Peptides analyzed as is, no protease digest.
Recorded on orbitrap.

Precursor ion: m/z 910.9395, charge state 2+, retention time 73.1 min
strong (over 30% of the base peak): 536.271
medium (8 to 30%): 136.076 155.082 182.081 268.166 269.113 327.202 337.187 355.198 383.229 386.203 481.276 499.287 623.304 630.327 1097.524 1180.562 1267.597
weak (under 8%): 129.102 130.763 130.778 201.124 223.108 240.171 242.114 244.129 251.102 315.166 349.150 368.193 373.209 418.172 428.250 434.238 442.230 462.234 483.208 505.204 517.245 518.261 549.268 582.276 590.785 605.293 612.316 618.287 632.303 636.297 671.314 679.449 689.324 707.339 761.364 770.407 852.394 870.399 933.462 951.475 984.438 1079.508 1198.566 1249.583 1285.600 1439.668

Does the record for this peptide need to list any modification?
No, nothing to report.

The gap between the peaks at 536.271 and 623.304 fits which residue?
The residue mass of serine (S) is 87.032, which matches the gap of 87.033.

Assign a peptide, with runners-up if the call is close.
  YAGGLSSAYGGLTSPGLSY	0.99

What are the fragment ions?
- immonium Y, 136.076
- int(PG), 155.082
- y1, 182.081
- int(LS), 201.124
- int(SPG), 242.114
- y2-H2O, 251.102
- int(PGL), 268.166
- y2, 269.113
- int(GGLS), 315.166
- b4, 349.150
- int(SPGL), 355.198
- a5, 434.238
- b5, 462.234
- y5-H2O, 518.261
- y5, 536.271
- b6, 549.268
- y6-H2O, 605.293
- b7-H2O, 618.287
- y6, 623.304
- b7, 636.297
- b8-H2O, 689.324
- b8, 707.339
- b9-H2O, 852.394
- b9, 870.399
- y10-H2O, 933.462
- y10, 951.475
- b11, 984.438
- b12-H2O, 1079.508
- b12, 1097.524
- b13-H2O, 1180.562
- b13, 1198.566
- b14-H2O, 1267.597
- b14, 1285.600
- b16, 1439.668

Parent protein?
Keratin, type II cytoskeletal 8 (KRT8, P05787), residues 419 to 437.

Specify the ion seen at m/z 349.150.
m/z 349.150, ion b4, the first 4 residues (YAGG), charge 1+.